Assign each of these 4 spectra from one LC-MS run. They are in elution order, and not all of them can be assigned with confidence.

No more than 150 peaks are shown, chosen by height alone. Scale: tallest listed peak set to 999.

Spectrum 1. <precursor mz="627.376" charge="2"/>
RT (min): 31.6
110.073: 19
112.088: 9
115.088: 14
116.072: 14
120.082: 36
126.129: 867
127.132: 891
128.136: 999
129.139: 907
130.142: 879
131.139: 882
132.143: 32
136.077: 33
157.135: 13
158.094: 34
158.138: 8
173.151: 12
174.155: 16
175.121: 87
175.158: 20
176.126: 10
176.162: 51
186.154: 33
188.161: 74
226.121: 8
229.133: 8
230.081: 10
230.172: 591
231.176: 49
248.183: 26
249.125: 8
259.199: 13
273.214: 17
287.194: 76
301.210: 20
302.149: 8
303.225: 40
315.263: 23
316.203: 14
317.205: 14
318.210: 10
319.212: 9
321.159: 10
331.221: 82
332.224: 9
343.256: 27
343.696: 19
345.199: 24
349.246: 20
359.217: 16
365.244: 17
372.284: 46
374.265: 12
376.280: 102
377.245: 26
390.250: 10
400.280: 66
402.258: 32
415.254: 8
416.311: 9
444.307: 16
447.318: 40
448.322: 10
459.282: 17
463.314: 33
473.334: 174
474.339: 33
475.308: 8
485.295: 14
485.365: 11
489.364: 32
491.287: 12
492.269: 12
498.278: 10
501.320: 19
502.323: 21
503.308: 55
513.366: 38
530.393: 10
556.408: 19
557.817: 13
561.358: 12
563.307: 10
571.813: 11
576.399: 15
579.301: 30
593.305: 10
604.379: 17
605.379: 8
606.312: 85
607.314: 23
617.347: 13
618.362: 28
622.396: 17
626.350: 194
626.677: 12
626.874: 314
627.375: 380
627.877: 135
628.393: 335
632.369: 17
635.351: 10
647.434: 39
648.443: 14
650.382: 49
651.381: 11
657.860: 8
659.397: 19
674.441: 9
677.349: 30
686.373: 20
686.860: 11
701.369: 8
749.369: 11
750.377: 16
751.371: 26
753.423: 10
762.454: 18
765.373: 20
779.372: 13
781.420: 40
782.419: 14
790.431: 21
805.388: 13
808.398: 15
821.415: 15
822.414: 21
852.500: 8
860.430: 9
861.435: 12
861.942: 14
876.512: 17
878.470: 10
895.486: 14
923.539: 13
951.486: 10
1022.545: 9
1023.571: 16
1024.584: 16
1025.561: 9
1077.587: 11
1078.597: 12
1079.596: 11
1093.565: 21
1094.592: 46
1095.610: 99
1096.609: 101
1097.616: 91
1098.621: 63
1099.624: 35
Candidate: [TMT6plex]-FNDALSK[TMT6plex] picked at isotope +1
How sure: 0.80
Competing matches: [TMT6plex]-TATFMPK[TMT6plex] [0.05]; something unlisted [0.15]
Another sequence also explains some of the peaks.
Assignments (first sequence): 120.082 [Imm-F] | 126.129 [reporter] | 127.132 [reporter] | 128.136 [reporter] | 129.139 [reporter] | 130.142 [reporter] | 131.139 [reporter] | 132.143 [reporter M+1] | 230.172 [whole tag] | 231.176 [whole tag M+1] | 349.246 [a1] | 376.280 [y1] | 377.245 [b1] | 463.314 [y2] | 491.287 [b2] | 576.399 [y3] | 606.312 [b3] | 607.314 [b3 M+1] | 618.362 [prec-NH3++] | 626.874 [prec++] | 627.375 [prec++ M+1] | 627.877 [prec++ M+2] | 647.434 [y4] | 648.443 [y4 M+1] | 677.349 [b4] | 762.454 [y5] | 790.431 [b5] | 860.430 [b6-NH3] | 861.435 [b6-NH3 M+1] | 876.512 [y6]

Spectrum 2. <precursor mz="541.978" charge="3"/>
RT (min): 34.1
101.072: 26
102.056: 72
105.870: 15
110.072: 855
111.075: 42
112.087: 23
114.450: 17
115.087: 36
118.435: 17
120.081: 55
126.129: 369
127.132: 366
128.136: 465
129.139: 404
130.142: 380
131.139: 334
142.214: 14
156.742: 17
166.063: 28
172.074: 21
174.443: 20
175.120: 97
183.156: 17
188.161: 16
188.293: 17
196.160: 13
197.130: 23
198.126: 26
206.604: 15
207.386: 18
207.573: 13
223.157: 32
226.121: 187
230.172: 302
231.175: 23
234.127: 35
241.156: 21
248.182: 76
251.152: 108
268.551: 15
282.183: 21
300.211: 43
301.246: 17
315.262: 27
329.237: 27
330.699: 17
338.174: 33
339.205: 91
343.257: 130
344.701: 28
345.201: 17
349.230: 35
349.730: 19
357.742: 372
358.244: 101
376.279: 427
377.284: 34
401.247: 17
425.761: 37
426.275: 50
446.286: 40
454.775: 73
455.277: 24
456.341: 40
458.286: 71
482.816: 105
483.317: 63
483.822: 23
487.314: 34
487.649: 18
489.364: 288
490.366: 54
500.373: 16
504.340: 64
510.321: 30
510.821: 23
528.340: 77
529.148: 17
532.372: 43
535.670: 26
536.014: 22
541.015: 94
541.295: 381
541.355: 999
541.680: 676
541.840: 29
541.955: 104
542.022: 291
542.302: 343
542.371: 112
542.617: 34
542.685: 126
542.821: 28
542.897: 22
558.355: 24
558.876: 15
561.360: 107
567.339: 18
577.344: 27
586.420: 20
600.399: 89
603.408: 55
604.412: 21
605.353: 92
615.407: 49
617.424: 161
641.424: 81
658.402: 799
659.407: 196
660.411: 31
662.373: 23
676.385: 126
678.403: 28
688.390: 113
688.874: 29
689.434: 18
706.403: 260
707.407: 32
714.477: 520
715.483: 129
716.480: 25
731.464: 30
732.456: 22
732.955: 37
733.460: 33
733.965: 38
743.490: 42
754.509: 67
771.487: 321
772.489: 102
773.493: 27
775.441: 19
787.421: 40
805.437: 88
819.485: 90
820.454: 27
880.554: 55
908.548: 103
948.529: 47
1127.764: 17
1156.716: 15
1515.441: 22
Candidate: [TMT6plex]-VEFTIEN[Deamidated]GQK[TMT6plex]
How sure: 0.90
Theoretical neutral mass: 1622.8921 Da
Cleavages seen: 9 of 9
Assignments: 101.072 [Imm-Q] | 102.056 [Imm-E] | 120.081 [Imm-F] | 126.129 [reporter] | 127.132 [reporter] | 128.136 [reporter] | 129.139 [reporter] | 130.142 [reporter] | 131.139 [reporter] | 230.172 [whole tag] | 231.175 [whole tag M+1] | 301.246 [a1] | 329.237 [b1] | 376.279 [y1] | 377.284 [y1 M+1] | 458.286 [b2] | 487.314 [y2-NH3] | 504.340 [y2] | 561.360 [y3] | 605.353 [b3] | 676.385 [y4] | 678.403 [a4] | 688.390 [b4-H2O] | 706.403 [b4] | 707.407 [b4 M+1] | 787.421 [y5-H2O] | 805.437 [y5] | 819.485 [b5] | 948.529 [b6]

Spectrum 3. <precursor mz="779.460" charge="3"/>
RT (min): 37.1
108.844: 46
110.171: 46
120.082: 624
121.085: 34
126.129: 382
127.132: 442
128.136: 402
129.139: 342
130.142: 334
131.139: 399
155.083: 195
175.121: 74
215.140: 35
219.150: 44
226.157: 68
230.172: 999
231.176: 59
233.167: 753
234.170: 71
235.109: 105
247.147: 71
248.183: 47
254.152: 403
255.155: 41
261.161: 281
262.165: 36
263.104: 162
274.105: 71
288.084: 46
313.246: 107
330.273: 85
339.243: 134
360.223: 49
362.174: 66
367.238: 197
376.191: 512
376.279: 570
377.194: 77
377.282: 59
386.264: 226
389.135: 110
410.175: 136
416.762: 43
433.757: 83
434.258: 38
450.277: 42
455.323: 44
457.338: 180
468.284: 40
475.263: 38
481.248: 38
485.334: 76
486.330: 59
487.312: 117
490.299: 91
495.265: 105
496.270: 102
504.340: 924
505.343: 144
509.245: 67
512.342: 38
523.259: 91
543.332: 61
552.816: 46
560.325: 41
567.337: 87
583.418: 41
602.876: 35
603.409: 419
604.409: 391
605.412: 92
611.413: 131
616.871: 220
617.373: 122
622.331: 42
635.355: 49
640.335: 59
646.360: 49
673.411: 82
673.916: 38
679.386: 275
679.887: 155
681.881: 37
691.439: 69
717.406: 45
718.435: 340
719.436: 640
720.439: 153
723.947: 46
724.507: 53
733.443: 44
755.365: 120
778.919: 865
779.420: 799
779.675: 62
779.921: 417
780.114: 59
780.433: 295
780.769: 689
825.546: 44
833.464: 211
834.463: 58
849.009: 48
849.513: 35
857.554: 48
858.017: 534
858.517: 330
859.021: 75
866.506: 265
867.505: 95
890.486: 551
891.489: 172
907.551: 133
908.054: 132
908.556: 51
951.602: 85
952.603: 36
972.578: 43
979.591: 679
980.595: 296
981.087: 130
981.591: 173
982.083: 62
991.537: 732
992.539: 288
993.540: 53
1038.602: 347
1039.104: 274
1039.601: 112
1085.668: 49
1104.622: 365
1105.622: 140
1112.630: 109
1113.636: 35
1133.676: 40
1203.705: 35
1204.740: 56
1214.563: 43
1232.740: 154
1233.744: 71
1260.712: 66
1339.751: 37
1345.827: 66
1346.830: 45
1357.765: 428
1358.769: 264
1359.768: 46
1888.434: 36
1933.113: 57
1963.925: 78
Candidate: IFDFVK[TMT6plex]PGVITGDDVQK[TMT6plex]
How sure: 0.99
Theoretical neutral mass: 2335.3193 Da
Cleavages seen: 15 of 16
Assignments: 120.082 [Imm-F] | 121.085 [Imm-F M+1] | 126.129 [reporter] | 127.132 [reporter] | 128.136 [reporter] | 129.139 [reporter] | 130.142 [reporter] | 131.139 [reporter] | 155.083 [internal-PG] | 215.140 [internal-IT] | 219.150 [internal-FV-CO] | 230.172 [whole tag] | 231.176 [whole tag M+1] | 233.167 [a2] | 234.170 [a2 M+1] | 235.109 [internal-FD-CO] | 247.147 [internal-FV] | 254.152 [internal-PGV] | 255.155 [internal-PGV M+1] | 261.161 [b2] | 262.165 [b2 M+1] | 263.104 [internal-FD] | 274.105 [internal-TGD] | 288.084 [internal-GDD] | 362.174 [internal-DFV] | 367.238 [internal-PGVI] | 376.191 [b3] | 376.279 [y1] | 377.194 [b3 M+1] | 377.282 [y1 M+1] | 389.135 [internal-TGDD] | 410.175 [internal-FDF] | 455.323 [internal-K[TMT6plex]P] | 457.338 [internal-VK[TMT6plex]] | 468.284 [internal-PGVIT] | 486.330 [y2-H2O] | 487.312 [y2-NH3] | 490.299 [b6++] | 495.265 [a4] | 504.340 [y2] | 505.343 [y2 M+1] | 509.245 [internal-FDFV] | 512.342 [internal-K[TMT6plex]PG] | 523.259 [b4] | 552.816 [y8++] | 567.337 [b8++] | 603.409 [y3] | 604.409 [internal-FVK[TMT6plex]] | 605.412 [internal-FVK[TMT6plex] M+1] | 611.413 [internal-VK[TMT6plex]PG] | 616.871 [b9++] | 617.373 [b9++ M+1] | 622.331 [b5] | 673.411 [b10++] | 673.916 [b10++ M+1] | 679.386 [y11++] | 679.887 [y11++ M+1] | 718.435 [y4] | 719.436 [internal-DFVK[TMT6plex]] | 720.439 [internal-DFVK[TMT6plex] M+1] | 833.464 [y5] | 834.463 [y5 M+1] | 849.009 [y12-H2O++] | 849.513 [y12-H2O++ M+1] | 858.017 [y12++] | 858.517 [y12++ M+1] | 859.021 [y12++ M+2] | 890.486 [y6] | 891.489 [y6 M+1] | 907.551 [y13++] | 908.054 [y13++ M+1] | 908.556 [y13++ M+2] | 951.602 [a6] | 952.603 [a6 M+1] | 972.578 [y14-NH3++] | 979.591 [b6] | 980.595 [b6 M+1] | 981.591 [b6 M+2] | 991.537 [y7] | 992.539 [y7 M+1] | 993.540 [y7 M+2] | 1038.602 [y15++] | 1039.104 [y15++ M+1] | 1039.601 [y15++ M+2] | 1104.622 [y8] | 1105.622 [y8 M+1] | 1133.676 [b8] | 1204.740 [a9] | 1232.740 [b9] | 1233.744 [b9 M+1] | 1260.712 [y10] | 1339.751 [y11-H2O] | 1345.827 [b10] | 1346.830 [b10 M+1] | 1357.765 [y11] | 1358.769 [y11 M+1] | 1359.768 [y11 M+2]

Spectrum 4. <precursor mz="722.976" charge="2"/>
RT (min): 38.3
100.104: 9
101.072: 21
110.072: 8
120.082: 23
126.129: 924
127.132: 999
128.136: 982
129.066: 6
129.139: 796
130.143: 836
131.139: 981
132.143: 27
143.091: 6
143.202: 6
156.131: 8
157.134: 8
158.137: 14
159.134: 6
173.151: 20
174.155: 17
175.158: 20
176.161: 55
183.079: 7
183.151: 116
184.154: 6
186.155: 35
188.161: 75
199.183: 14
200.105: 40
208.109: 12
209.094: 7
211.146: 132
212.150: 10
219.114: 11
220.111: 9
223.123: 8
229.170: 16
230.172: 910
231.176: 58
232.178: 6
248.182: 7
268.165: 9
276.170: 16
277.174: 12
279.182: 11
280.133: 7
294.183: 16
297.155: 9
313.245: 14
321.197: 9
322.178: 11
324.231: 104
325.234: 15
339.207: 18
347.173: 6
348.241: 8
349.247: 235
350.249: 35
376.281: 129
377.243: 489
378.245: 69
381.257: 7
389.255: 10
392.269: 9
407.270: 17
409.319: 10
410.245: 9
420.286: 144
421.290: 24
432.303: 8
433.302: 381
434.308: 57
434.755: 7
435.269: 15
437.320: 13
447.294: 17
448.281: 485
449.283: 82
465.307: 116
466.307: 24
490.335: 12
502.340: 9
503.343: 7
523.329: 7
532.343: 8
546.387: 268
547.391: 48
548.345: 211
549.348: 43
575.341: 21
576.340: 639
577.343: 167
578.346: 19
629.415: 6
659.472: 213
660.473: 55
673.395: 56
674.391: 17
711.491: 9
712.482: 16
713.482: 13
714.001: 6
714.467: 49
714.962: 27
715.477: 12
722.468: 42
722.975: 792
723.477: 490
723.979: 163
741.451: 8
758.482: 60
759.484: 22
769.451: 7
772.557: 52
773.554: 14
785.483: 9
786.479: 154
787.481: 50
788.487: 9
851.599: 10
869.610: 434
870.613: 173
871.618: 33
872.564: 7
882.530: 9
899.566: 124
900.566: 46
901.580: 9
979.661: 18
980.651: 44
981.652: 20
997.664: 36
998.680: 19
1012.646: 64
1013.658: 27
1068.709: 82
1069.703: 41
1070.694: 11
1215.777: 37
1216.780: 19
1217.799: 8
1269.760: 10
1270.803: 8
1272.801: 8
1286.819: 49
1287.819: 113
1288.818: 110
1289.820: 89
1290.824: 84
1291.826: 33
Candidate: [TMT6plex]-FAQPILLGK[TMT6plex]
How sure: 0.99
Theoretical neutral mass: 1443.9219 Da
Cleavages seen: 8 of 8
Cleavage: one end was not made by the enzyme
Assignments: 101.072 [Imm-Q] | 120.082 [Imm-F] | 126.129 [reporter] | 127.132 [reporter] | 128.136 [reporter] | 129.139 [reporter] | 130.143 [reporter] | 131.139 [reporter] | 132.143 [reporter M+1] | 183.151 [internal-PI-CO] | 184.154 [internal-PI-CO M+1] | 200.105 [internal-AQ] | 211.146 [internal-PI] | 212.150 [internal-PI M+1] | 230.172 [whole tag] | 231.176 [whole tag M+1] | 232.178 [whole tag M+2] | 324.231 [internal-PIL] | 325.234 [internal-PIL M+1] | 339.207 [internal-QPI] | 349.247 [a1] | 350.249 [a1 M+1] | 376.281 [y1] | 377.243 [b1] | 378.245 [b1 M+1] | 410.245 [internal-AQPI] | 420.286 [a2] | 421.290 [a2 M+1] | 433.302 [y2] | 434.308 [y2 M+1] | 437.320 [internal-PILL] | 448.281 [b2] | 449.283 [b2 M+1] | 546.387 [y3] | 547.391 [y3 M+1] | 548.345 [a3] | 549.348 [a3 M+1] | 576.340 [b3] | 577.343 [b3 M+1] | 578.346 [b3 M+2] | 659.472 [y4] | 660.473 [y4 M+1] | 673.395 [b4] | 714.467 [prec-NH3++] | 714.962 [prec-NH3++ M+1] | 722.975 [prec++] | 723.477 [prec++ M+1] | 723.979 [prec++ M+2] | 758.482 [a5] | 759.484 [a5 M+1] | 769.451 [b5-NH3] | 772.557 [y5] | 773.554 [y5 M+1] | 786.479 [b5] | 787.481 [b5 M+1] | 788.487 [b5 M+2] | 869.610 [y6] | 870.613 [y6 M+1] | 871.618 [y6 M+2] | 882.530 [b6-NH3] | 899.566 [b6] | 900.566 [b6 M+1] | 980.651 [y7-NH3] | 981.652 [y7-NH3 M+1] | 997.664 [y7] | 1012.646 [b7] | 1013.658 [b7 M+1] | 1068.709 [y8] | 1069.703 [y8 M+1]

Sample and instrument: The enzyme used for digestion was trypsin. Dissociation method: HCD.